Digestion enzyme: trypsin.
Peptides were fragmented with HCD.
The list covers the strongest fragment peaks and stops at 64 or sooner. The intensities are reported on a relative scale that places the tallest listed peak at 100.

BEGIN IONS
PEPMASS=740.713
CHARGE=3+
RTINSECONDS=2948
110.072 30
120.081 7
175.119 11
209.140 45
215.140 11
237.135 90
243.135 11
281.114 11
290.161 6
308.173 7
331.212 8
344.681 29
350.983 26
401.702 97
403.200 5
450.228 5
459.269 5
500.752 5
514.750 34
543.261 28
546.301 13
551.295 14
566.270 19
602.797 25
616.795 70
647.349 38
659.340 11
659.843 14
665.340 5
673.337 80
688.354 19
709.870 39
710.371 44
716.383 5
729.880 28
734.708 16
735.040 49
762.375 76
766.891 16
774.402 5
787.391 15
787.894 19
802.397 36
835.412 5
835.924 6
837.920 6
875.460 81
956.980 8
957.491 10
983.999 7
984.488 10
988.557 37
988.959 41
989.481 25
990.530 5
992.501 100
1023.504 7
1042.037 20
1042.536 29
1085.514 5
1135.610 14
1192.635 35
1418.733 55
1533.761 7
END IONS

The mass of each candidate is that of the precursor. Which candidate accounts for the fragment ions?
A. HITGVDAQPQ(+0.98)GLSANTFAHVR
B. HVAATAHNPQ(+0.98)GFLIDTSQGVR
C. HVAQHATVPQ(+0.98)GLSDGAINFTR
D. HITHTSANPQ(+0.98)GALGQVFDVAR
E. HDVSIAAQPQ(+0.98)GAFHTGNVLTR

Candidate B.

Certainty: 0.99
Assignments: y1 = 175.12 | y3 = 331.21 | y4 = 459.27 | y5 = 546.30 | y6 = 647.35 | y7 = 762.38 | y8 = 875.46 | y10 = 1135.61 | y11 = 1192.64 | y13 = 1418.73 | y13++ = 709.87 | y14++ = 766.89 | y18++ = 956.98 | y19++ = 992.50 | y20++ = 1042.04 | b2 = 237.14 | b3 = 308.17 | b6 = 551.30 | b7 = 688.35 | b7++ = 344.68 | b8 = 802.40 | b8++ = 401.70 | b9++ = 450.23 | b10++ = 514.75 | b11 = 1085.51 | b11++ = 543.26 | b12++ = 616.80 | b13++ = 673.34 | b14++ = 729.88 | b15++ = 787.39 | b16++ = 837.92 | b20++ = 1023.50 | b3-H2O = 290.16 | a2 = 209.14 | a8 = 774.40 | parent-H2O+++ = 734.71 | parent-NH3+++ = 735.04 | imm H = 110.07 | imm F = 120.08 | y13++ isotope = 710.37 | b15++ isotope = 787.89 | y20++ isotope = 1042.54